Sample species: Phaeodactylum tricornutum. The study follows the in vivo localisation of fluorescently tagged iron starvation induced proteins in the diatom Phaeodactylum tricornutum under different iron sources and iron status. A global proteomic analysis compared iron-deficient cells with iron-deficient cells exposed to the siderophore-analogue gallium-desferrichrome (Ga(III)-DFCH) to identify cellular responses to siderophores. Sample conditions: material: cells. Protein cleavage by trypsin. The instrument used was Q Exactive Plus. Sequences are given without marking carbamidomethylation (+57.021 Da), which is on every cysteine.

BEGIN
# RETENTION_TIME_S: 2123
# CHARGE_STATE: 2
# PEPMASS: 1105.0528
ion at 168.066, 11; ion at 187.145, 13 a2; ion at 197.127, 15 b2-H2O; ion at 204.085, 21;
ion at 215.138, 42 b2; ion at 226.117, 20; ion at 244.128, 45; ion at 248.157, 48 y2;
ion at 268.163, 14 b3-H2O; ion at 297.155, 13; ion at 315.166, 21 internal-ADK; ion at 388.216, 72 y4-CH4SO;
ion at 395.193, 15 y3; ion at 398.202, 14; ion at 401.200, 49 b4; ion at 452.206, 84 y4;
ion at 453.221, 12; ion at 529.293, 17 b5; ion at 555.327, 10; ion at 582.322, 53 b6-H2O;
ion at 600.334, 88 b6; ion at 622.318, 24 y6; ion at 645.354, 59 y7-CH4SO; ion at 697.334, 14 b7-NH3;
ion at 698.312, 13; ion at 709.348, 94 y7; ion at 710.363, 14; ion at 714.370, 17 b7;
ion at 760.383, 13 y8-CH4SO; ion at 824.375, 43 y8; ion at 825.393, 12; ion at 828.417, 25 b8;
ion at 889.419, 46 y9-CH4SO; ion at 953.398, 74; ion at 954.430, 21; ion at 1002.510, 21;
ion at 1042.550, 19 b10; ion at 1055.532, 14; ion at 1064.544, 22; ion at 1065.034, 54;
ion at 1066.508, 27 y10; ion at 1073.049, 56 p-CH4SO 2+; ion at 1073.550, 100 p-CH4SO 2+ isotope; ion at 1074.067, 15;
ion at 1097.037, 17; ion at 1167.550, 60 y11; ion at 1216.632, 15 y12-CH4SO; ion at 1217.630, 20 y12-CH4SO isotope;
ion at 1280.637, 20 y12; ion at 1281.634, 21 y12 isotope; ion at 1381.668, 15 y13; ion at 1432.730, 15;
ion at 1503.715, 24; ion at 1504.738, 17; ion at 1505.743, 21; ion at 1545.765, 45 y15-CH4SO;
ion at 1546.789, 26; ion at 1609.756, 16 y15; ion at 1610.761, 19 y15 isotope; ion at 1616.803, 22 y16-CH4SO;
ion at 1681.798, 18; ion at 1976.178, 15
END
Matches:
1. LTADKANNTLTIEDSGIGM[+15.9949]TK [0.99]
Mods: oxidation on M19 | Molecular formula: C91H157N25O36S | Theoretical neutral mass: 2208.0944 Da | Precursor mass error: -1.5 ppm | Share of listed intensity explained: 70% | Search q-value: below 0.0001 | Source protein: Heat shock protein 90 (Q5DK78) | Species: Phaeodactylum tricornutum | Order not shown by the fragments: L1-T2, A3-D4, I12-E13, G16-I17, T20-K21